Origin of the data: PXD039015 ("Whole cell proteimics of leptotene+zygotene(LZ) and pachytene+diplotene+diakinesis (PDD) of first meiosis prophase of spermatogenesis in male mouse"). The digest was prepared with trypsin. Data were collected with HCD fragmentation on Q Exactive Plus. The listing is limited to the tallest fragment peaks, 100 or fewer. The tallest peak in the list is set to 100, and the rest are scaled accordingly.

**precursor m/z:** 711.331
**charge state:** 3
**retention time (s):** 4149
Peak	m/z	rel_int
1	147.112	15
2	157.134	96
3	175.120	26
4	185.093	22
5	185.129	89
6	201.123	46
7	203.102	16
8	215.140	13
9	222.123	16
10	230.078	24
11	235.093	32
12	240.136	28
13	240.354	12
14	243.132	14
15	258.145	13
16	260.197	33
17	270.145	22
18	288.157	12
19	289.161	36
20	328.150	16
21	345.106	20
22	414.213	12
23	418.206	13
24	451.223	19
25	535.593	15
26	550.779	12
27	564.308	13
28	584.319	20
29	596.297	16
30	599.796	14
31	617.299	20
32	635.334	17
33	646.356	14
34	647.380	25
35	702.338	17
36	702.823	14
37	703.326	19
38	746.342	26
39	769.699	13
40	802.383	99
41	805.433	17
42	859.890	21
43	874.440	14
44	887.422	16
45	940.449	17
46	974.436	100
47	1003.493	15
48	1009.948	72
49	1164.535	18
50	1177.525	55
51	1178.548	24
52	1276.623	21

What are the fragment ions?
157.134 -> a2, 175.120 -> y1, 185.129 -> b2, 230.078 -> int. GGD, 240.136 -> int. EK-H2O, 258.145 -> int. EK, 289.161 -> y2, 328.150 -> int. PTE, 345.106 -> int. GGDD, 418.206 -> y3, 617.299 -> y5, 703.326 -> y12^2+, 746.342 -> y6, 802.383 -> y14^2+, 859.890 -> y15^2+, 874.440 -> y7, 974.436 -> y18^2+, 1003.493 -> y8, 1009.948 -> y19^2+, 1177.525 -> y10, 1276.623 -> y11

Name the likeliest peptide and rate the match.
1) IAGGDDPTEVSSEKEAQENR: almost certain